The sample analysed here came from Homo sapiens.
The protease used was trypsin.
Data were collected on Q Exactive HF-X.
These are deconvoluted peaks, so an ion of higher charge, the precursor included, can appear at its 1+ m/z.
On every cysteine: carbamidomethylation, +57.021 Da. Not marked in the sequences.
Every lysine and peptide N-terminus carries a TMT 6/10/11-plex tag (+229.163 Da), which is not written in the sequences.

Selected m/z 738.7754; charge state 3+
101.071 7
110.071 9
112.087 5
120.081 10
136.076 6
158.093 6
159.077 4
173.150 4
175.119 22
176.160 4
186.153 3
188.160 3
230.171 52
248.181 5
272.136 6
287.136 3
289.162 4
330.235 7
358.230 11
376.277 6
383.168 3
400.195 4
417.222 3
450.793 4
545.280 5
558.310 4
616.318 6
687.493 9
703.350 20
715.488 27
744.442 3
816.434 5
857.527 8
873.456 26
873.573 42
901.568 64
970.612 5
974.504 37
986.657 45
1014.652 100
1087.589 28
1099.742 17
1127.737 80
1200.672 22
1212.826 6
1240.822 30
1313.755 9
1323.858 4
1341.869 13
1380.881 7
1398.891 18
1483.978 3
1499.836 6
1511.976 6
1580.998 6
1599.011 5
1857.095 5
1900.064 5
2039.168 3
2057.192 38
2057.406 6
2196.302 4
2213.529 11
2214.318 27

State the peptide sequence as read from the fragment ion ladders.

The precursor has m/z 738.7754 and charge 3+, which gives a neutral mass of 2213.304 Da.

y series, read from the C-terminus, starting from water plus a proton (19.018):
y1 175.119: +156.101 = R
y2 289.162: +114.043 = N
y3 417.222: +128.060 = Q
y4 545.280: +128.058 = Q
y5 616.318: +71.038 = A
y6 703.350: +87.032 = S
y7 816.434: +113.084 = L/I
y8 873.456: +57.022 = G
y9 974.504: +101.048 = T
y10 1087.589: +113.085 = L/I
y11 1200.672: +113.083 = L/I
y12 1313.755: +113.083 = L/I
y13 1499.836: +186.081 = W
y14 1857.095: +357.259 = K(+229.16)
From the last y ion to the whole peptide (MH+): 357.22 = Q with the terminal +229.16

The b series is read from the N-terminus and starts from a proton (1.007):
b1 358.230: +357.223 = Q with the terminal +229.16
b2 715.488: +357.258 = K(+229.16)
b3 901.568: +186.080 = W
b4 1014.652: +113.084 = L/I
b5 1127.737: +113.085 = L/I
b6 1240.822: +113.085 = L/I
b7 1341.869: +101.047 = T
b8 1398.891: +57.022 = G
b9 1511.976: +113.085 = L/I
b10 1599.011: +87.035 = S

Matched to QKWLLLTGISAQQNR, 2213.305 Da calc. Telling L from I takes more than these masses.

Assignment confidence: 99%
Peak identities: 101.071 immonium Q, 112.087 immonium R-NH3, 158.093 y1-NH3, 159.077 int. TG, 175.119 y1, 230.171 tag ion, 272.136 y2-NH3, 287.136 int. SAQ, 289.162 y2, 330.235 a1, 358.230 b1, 400.195 y3-NH3, 417.222 y3, 545.280 y4, 616.318 y5, 687.493 a2, 703.350 y6, 715.488 b2, 816.434 y7, 873.456 y8, 873.573 a3, 901.568 b3, 974.504 y9, 986.657 a4, 1014.652 b4, 1087.589 y10, 1099.742 a5, 1127.737 b5, 1200.672 y11, 1212.826 a6, 1240.822 b6, 1313.755 y12, 1323.858 b7-H2O, 1341.869 b7, 1380.881 b8-H2O, 1398.891 b8, 1483.978 a9, 1499.836 y13, 1511.976 b9, 1580.998 b10-H2O, 1599.011 b10, 1857.095 y14, 2214.318 parent